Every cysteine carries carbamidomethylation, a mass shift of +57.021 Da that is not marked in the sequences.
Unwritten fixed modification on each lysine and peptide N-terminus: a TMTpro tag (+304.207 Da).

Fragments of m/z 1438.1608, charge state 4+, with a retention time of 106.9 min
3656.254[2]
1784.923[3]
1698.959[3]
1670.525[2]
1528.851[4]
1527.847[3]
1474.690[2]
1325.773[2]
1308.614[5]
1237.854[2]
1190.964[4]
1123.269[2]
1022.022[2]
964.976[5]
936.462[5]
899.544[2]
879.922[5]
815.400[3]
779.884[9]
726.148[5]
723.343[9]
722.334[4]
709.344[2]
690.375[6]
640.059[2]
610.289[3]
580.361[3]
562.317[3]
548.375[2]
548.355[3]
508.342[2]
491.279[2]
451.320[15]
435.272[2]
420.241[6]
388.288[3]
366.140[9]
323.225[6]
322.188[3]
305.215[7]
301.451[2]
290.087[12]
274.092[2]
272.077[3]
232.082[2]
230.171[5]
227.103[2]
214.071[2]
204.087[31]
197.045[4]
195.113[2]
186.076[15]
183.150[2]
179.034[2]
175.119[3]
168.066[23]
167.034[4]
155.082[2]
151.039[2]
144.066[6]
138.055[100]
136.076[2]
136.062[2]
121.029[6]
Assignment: unidentified
Neutral mass: 5748.614 Da

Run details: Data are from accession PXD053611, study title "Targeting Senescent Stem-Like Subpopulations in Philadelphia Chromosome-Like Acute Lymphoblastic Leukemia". Taxonomy: Mus musculus. Experimental condition: run type: fraction series; material: leukemia cells from xenograft; health: CRLF2-rearranged Ph-like B-cell acute lymphoblastic leukemia; treatment: ruxolitinib in vivo; extract: TiO2 phosphopeptide enrichment; mixed channels: ruxolitinib 0, 3, 7, 28, 56 days in two xenograft models; fraction: 20. Cleavage enzyme: trypsin. Instrument: Q Exactive HF, HCD.